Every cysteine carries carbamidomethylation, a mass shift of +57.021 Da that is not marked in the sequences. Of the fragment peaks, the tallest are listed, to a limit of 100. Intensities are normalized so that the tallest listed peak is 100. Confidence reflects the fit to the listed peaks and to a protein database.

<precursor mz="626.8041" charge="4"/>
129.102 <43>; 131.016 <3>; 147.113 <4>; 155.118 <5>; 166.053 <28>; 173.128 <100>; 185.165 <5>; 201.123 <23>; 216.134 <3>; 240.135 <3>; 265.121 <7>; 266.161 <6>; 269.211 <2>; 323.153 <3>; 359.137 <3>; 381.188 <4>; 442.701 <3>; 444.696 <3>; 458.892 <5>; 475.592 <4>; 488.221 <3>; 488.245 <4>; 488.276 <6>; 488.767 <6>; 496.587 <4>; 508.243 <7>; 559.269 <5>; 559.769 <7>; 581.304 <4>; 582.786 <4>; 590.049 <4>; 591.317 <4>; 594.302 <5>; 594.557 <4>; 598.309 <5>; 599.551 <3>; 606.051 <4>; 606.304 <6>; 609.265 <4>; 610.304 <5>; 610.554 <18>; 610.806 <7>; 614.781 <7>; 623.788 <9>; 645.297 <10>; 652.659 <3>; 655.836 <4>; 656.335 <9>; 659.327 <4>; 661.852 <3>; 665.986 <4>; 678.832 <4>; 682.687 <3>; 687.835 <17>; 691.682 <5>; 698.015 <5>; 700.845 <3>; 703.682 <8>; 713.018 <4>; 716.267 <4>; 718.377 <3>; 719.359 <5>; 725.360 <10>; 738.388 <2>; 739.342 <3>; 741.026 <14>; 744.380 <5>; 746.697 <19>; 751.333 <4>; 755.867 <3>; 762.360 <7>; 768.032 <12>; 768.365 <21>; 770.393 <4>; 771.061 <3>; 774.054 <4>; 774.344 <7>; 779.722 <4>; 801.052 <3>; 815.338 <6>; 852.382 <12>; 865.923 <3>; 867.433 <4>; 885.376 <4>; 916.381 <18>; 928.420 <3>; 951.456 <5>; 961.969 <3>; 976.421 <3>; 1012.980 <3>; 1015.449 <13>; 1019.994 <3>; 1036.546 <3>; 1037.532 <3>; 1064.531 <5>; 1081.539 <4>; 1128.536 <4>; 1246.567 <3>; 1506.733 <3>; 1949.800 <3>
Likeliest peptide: TVEMRDGEVIKESKQEHKDVM[+15.9949], probability 90%
Modified residues: oxidation on M21
Formula: C103H174N30O38S2
Precursor error: -6.9 ppm
Explained intensity: 38%
Bond coverage: 10 of 20
Protein's organism: Homo sapiens
Measured neutral mass: 2503.187 Da
Ions assigned: 166.053 is y1+, 173.128 is a2+, 201.123 is b2+, 265.121 is y2+, 323.153 is y5++, 381.188 is HKD internal, 442.701 is y7-H2O++, 458.892 is y11+++, 496.587 is y12+++, 508.243 is y4+, 559.269 is y9++, 559.769 is y9++ M+1, 581.304 is y5-CH4SO+, 610.806 is precursor-CH4SO++++, 614.781 is y10-H2O++, 623.788 is y10++, 645.297 is y5+, 655.836 is y11-CH4SO++, 678.832 is y11-H2O++, 687.835 is y11++, 744.380 is y12++, 774.344 is y6+, 885.376 is y7-NH3+, 1246.567 is y10+

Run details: The sample was sourced from Homo sapiens. The method of fragmentation was HCD.